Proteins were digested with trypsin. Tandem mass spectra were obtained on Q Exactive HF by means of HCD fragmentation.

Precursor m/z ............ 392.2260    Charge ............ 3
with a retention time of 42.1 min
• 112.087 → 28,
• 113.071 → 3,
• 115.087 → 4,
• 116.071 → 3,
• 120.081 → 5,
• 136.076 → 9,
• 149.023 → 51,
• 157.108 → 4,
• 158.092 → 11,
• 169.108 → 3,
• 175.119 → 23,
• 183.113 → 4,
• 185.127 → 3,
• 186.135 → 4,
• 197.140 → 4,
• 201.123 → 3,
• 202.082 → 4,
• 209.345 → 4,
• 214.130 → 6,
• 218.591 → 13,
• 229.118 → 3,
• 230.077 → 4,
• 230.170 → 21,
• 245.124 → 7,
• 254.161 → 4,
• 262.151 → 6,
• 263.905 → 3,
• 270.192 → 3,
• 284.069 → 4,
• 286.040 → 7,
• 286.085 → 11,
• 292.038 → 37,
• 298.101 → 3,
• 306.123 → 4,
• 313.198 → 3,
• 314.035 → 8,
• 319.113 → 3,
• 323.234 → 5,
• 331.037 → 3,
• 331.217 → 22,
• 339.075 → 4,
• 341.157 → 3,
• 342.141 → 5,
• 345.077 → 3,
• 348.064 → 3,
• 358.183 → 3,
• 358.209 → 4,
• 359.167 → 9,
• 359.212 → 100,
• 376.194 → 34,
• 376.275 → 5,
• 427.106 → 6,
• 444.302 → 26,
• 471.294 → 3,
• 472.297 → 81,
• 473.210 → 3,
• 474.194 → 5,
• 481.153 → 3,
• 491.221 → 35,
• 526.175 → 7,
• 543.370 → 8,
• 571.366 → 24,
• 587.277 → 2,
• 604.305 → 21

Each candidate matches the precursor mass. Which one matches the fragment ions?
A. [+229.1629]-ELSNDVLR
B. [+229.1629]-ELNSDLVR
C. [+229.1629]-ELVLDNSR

C - [+229.1629]-ELVLDNSR. b and y ions matched to peaks: 3 for A, 3 for B and 8 for C.

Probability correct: 0.99
Peak labels: 112.09 -> immonium R-NH3, 157.11 -> y(1)-H2O+, 158.09 -> y(1)-NH3+, 175.12 -> y(1)+, 201.12 -> int(LD-CO), 202.08 -> int(NS), 229.12 -> int(LD), 230.08 -> int(DN), 230.17 -> tag ion, 245.12 -> y(2)-NH3+, 262.15 -> y(2)+, 331.22 -> a(1)+, 358.18 -> y(3)-H2O+, 359.17 -> y(3)-NH3+, 359.21 -> b(1)+, 376.19 -> y(3)+, 444.30 -> a(2)+, 472.30 -> b(2)+, 473.21 -> y(4)-H2O+, 474.19 -> y(4)-NH3+, 491.22 -> y(4)+, 543.37 -> a(3)+, 571.37 -> b(3)+, 587.28 -> y(5)-NH3+, 604.31 -> y(5)+